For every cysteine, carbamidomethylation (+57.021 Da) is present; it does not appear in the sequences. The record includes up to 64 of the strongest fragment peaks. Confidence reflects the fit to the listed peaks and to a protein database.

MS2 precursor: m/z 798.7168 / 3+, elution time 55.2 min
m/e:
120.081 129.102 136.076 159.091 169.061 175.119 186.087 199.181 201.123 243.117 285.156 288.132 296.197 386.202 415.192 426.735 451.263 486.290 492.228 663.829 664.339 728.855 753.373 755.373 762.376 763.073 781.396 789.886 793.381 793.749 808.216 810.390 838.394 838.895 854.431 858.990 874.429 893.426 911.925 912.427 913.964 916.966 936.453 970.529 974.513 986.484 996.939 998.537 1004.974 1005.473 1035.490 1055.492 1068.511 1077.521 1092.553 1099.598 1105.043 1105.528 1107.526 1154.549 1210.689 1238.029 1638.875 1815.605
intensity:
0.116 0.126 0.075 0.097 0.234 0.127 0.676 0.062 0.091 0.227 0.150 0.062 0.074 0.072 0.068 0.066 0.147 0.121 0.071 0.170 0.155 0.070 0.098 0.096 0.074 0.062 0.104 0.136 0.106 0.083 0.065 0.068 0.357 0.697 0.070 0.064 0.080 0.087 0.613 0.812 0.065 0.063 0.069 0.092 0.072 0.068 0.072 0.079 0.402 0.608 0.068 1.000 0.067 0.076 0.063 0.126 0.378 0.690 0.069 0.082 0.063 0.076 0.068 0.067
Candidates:
1. GQVTWFGYESPRSFWDYIR, 0.99
Mods: none; Chemical formula: C114H152N28O30; Precursor mass error: +2.4 ppm; Matched intensity: 62%; Measured neutral mass: 2393.129 Da
Identified fragments: 120.081 -> immonium F, 136.076 -> immonium Y, 159.091 -> immonium W, 169.061 -> b2-NH3, 175.119 -> y1, 186.087 -> b2, 201.123 -> internal-VT, 285.156 -> b3, 288.132 -> internal-TW, 386.202 -> b4, 451.263 -> y3, 663.829 -> y10++, 838.394 -> y13++, 838.895 -> y13++ isotope, 911.925 -> y14++, 912.427 -> y14++ isotope, 986.484 -> y7, 1004.974 -> y15++, 1005.473 -> y15++ isotope, 1055.492 -> y16++, 1105.043 -> y17++

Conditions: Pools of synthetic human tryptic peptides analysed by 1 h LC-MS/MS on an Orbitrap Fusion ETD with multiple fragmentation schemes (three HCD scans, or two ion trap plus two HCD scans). Fragmentation method: HCD. The sample consists of synthetic peptides.